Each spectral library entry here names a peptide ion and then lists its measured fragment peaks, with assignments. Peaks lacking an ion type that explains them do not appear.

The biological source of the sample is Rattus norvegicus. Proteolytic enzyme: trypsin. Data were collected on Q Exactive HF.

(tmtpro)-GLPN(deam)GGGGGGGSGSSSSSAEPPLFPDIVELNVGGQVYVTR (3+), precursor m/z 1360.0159
175.119/6 [y1]
183.149/5 [internal-LP-CO]
195.113/4 [internal-PP]
211.144/7 [internal-LP]
213.087/6 [internal-PN(deam)]
276.167/6 [y2]
308.197/21 [internal-PPL]
326.171/9 [internal-LPN(deam)]
358.212/4 [y3-NH3]
362.236/8 [b1]
375.235/8 [y3]
447.324/6 [a2]
455.265/37 [internal-PPLF]
475.320/33 [b2]
538.298/11 [y4]
554.282/6 [internal-PDIVE]
637.366/6 [y5]
667.342/11 [internal-PPLFPD]
687.400/29 [b4]
744.420/5 [b5]
801.443/9 [b6]
822.446/10 [y7]
858.464/9 [b7]
879.467/55 [y8]
915.486/9 [b8]
972.507/10 [b9]
978.538/19 [y9]
1029.531/11 [b10]
1086.549/13 [b11]
1092.580/36 [y10]
1173.580/11 [b12]
1205.665/25 [y11]
1230.607/6 [b13]
1299.625/4 [b14-H2O]
1317.631/10 [b14]
1334.709/41 [y12]
1386.661/4 [b15-H2O]
1404.665/6 [b15]
1433.776/30 [y13]
1491.702/4 [b16]
1546.860/19 [y14]
1578.731/4 [b17]
1661.887/6 [y15]
1736.801/9 [b19]
1758.939/100 [y16]
1837.852/6 [a20]
1865.843/48 [b20]
1906.007/21 [y17]
2116.140/5 [y19]
2196.178/7 [y20-NH3]
Assignment confidence: 98%

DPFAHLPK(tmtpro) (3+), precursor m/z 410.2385
110.071/32 [H immonium]
120.081/9 [F immonium]
181.108/4 [internal-AH-CO]
185.092/14 [a2]
195.076/1 [b2-H2O]
209.103/11 [internal-AH]
213.087/3 [b2]
217.133/2 [internal-PF-CO]
223.155/6 [internal-HL-CO]
245.128/2 [internal-PF]
251.150/6 [internal-HL]
305.214/6 [intact tag]
316.165/3 [internal-PFA]
322.187/6 [internal-AHL]
356.172/20 [internal-FAH]
360.155/3 [b3]
431.192/3 [b4]
451.320/36 [y1]
453.224/9 [internal-PFAH]
469.255/3 [internal-FAHL]
540.256/5 [a5]
548.372/100 [y2]
566.308/2 [internal-PFAHL]
568.251/7 [b5]
661.457/7 [y3]
798.515/1 [y4]
Assignment confidence: 99%

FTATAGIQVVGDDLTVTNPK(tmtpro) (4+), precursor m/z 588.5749
120.081/11 [F immonium]
173.092/2 [internal-TA]
173.128/4 [internal-TV-CO]
183.113/3 [internal-TV-H2O]
201.123/5 [internal-TV]
216.098/3 [internal-TN]
221.128/6 [a2]
231.113/4 [b2-H2O]
242.150/2 [internal-IQ]
249.123/4 [b2]
288.083/6 [internal-GDD]
299.171/2 [internal-GIQ]
301.150/2 [internal-ATAG]
302.150/3 [b3-H2O]
305.214/4 [intact tag]
370.209/2 [internal-AGIQ]
387.151/4 [internal-VGDD]
401.166/2 [internal-GDDL]
403.197/2 [b4-H2O]
451.320/16 [y1]
474.238/2 [b5-H2O]
492.245/2 [b5]
531.256/9 [b6-H2O]
548.372/100 [y2]
549.267/10 [b6]
634.355/5 [a7]
644.340/7 [b7-H2O]
662.351/7 [b7]
662.416/9 [y3]
763.463/15 [y4]
772.398/6 [b8-H2O]
790.408/9 [b8]
862.531/5 [y5]
871.465/3 [b9-H2O]
889.477/4 [b9]
963.579/3 [y6]
Assignment confidence: 99%

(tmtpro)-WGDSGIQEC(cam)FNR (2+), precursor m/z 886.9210
120.081/5 [F immonium]
175.119/9 [y1]
272.135/3 [y2-NH3]
305.214/10 [intact tag]
436.230/2 [y3]
463.299/5 [a1]
491.292/7 [b1]
579.234/3 [y4-NH3]
596.260/10 [y4]
663.342/11 [b3]
725.303/3 [y5]
807.395/8 [b5]
853.360/4 [y6]
892.484/3 [a6]
920.479/8 [b6]
1023.466/5 [y8]
1048.538/4 [b7]
1093.471/2 [y9-NH3]
1110.499/47 [y9]
1177.578/4 [b8]
1225.524/3 [y10]
1282.547/19 [y11]
1772.829/100 [precursor]
Assignment confidence: 99%